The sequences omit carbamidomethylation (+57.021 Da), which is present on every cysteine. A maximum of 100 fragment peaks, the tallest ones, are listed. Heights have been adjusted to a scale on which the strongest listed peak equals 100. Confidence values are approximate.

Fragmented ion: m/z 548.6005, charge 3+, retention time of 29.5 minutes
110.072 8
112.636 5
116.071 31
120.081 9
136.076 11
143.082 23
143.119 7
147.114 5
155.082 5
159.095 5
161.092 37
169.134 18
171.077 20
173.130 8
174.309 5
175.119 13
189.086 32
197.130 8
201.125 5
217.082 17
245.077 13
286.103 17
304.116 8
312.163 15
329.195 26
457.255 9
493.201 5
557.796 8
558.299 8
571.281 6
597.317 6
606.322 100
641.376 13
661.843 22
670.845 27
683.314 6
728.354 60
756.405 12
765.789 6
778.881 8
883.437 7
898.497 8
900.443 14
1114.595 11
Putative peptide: STDEPSEK(+14.02)DALQPGR
Probability: 0.75
Other candidates: STDEPSE(+14.02)KDALQPGR, probability 0.10
The peaks do not settle the modification site.
Protein match: Fructose-1,6-bisphosphatase 1 (FBP1, P09467); Location: 144-158; Precursor neutral mass: 1642.780 Da
Ions assigned for the leading candidate: {"155.08": "internal-PG", "161.09": "a2", "171.08": "b2-18", "175.12": "y1", "189.09": "b2", "217.08": "internal-TD", "245.08": "internal-DE", "286.10": "b3-18", "304.12": "b3", "312.16": "y3-17", "329.20": "y3", "457.26": "y4", "493.20": "b9-18(2+)", "557.80": "y10(2+)", "558.30": "y10(2+)+i", "597.32": "y11-18(2+)", "606.32": "y11(2+)", "641.38": "y6", "661.84": "y12-18(2+)", "670.85": "y12(2+)", "728.35": "y13(2+)", "756.41": "y7", "778.88": "y14(2+)", "898.50": "y8", "1114.60": "y10"}

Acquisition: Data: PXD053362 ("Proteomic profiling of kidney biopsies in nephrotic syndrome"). The sample was prepared from Homo sapiens. Experimental condition: material: laser-microdissected kidney biopsy tissue (FFPE); clinical group: idiopathic nephrotic syndrome. Protease used: trypsin. MS2 spectra: HCD, acquired on Orbitrap Exploris 480.